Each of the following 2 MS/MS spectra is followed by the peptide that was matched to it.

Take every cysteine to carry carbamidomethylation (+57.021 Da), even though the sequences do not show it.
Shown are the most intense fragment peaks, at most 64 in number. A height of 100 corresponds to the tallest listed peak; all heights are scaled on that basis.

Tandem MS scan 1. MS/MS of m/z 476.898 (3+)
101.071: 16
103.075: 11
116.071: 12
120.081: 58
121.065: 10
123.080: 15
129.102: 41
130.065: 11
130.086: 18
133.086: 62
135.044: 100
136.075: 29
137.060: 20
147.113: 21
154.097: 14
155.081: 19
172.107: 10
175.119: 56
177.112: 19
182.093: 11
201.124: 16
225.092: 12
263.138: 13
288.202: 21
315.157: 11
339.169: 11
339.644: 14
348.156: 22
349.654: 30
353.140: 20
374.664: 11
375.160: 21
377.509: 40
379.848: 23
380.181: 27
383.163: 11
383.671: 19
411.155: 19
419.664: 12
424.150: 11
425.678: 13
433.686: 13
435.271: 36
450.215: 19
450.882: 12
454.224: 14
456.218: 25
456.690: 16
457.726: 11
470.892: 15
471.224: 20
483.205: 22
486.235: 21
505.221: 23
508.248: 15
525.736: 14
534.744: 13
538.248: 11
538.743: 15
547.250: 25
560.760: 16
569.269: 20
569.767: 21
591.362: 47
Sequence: QAVDTAVDGVFIR with a calcium ion in place of two protons (+37.947 Da) (unlocalised) (90%)
Peaks accounted for:
101.071: 16 a1
103.075: 11 n/a
116.071: 12 n/a
120.081: 58 Imm-F
121.065: 10 n/a
123.080: 15 n/a
129.102: 41 n/a
130.065: 11 n/a
130.086: 18 n/a
133.086: 62 n/a
135.044: 100 n/a
136.075: 29 n/a
137.060: 20 n/a
147.113: 21 n/a
154.097: 14 n/a
155.081: 19 n/a
172.107: 10 a2
175.119: 56 y1
177.112: 19 n/a
182.093: 11 b2-H2O
201.124: 16 n/a
225.092: 12 n/a
263.138: 13 n/a
288.202: 21 y2
315.157: 11 n/a
339.169: 11 n/a
339.644: 14 n/a
348.156: 22 n/a
349.654: 30 n/a
353.140: 20 n/a
374.664: 11 n/a
375.160: 21 n/a
377.509: 40 y10+++
379.848: 23 n/a
380.181: 27 n/a
383.163: 11 n/a
383.671: 19 n/a
411.155: 19 n/a
419.664: 12 n/a
424.150: 11 n/a
425.678: 13 n/a
433.686: 13 n/a
435.271: 36 y3
450.215: 19 n/a
450.882: 12 n/a
454.224: 14 n/a
456.218: 25 n/a
456.690: 16 n/a
457.726: 11 y8++
470.892: 15 precursor-H2O+++
471.224: 20 precursor-NH3+++
483.205: 22 n/a
486.235: 21 n/a
505.221: 23 n/a
508.248: 15 y9++
525.736: 14 n/a
534.744: 13 n/a
538.248: 11 n/a
538.743: 15 n/a
547.250: 25 n/a
560.760: 16 n/a
569.269: 20 n/a
569.767: 21 n/a
591.362: 47 y5

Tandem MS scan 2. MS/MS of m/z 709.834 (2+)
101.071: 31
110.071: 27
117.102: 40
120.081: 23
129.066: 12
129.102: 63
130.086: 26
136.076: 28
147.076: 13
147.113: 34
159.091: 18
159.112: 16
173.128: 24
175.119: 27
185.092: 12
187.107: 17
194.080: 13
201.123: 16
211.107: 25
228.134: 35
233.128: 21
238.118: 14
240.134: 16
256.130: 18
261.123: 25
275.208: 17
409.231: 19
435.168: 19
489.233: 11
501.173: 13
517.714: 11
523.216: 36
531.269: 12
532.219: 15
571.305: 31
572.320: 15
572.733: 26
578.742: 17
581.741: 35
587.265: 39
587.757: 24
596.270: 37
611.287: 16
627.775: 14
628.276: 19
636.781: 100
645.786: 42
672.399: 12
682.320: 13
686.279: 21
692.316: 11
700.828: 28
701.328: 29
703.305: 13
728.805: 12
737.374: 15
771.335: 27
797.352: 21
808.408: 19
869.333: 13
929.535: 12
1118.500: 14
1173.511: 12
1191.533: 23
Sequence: VQPYLDDFQKK + a calcium ion in place of two protons (+37.947 Da) (site open) (90%)
Peaks accounted for:
101.071: 31 Imm-Q
110.071: 27 n/a
117.102: 40 n/a
120.081: 23 Imm-F
129.066: 12 n/a
129.102: 63 y1-H2O
130.086: 26 y1-NH3
136.076: 28 Imm-Y
147.076: 13 n/a
147.113: 34 y1
159.091: 18 n/a
159.112: 16 n/a
173.128: 24 n/a
175.119: 27 n/a
185.092: 12 n/a
187.107: 17 n/a
194.080: 13 n/a
201.123: 16 n/a
211.107: 25 b2-NH3
228.134: 35 b2
233.128: 21 n/a
238.118: 14 n/a
240.134: 16 n/a
256.130: 18 n/a
261.123: 25 n/a
275.208: 17 y2
409.231: 19 n/a
435.168: 19 n/a
489.233: 11 int. PYLD
501.173: 13 n/a
517.714: 11 n/a
523.216: 36 n/a
531.269: 12 n/a
532.219: 15 n/a
571.305: 31 n/a
572.320: 15 n/a
572.733: 26 n/a
578.742: 17 n/a
581.741: 35 n/a
587.265: 39 y9-H2O++
587.757: 24 y9-NH3++
596.270: 37 y9++
611.287: 16 n/a
627.775: 14 b10-H2O++
628.276: 19 b10-H2O++ isotope
636.781: 100 b10++
645.786: 42 n/a
672.399: 12 n/a
682.320: 13 n/a
686.279: 21 y5-NH3
692.316: 11 n/a
700.828: 28 precursor-H2O++
701.328: 29 precursor-H2O++ isotope
703.305: 13 y5
728.805: 12 n/a
737.374: 15 n/a
771.335: 27 n/a
797.352: 21 n/a
808.408: 19 n/a
869.333: 13 b7
929.535: 12 n/a
1118.500: 14 n/a
1173.511: 12 n/a
1191.533: 23 y9

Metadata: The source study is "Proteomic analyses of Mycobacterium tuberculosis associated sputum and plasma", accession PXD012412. Organisms in this study: Mycobacterium tuberculosis and Homo sapiens. Proteomic survey of sputum and blood plasma from people with active tuberculosis, latent tuberculosis and healthy individuals, aiming to find biomarkers that distinguish infection outcomes. Recorded for this sample: material: blood plasma; extract: FASP tryptic digest. The peptides result from digestion with trypsin. The peptide ions were fragmented by HCD; the mass spectrometer was Q Exactive.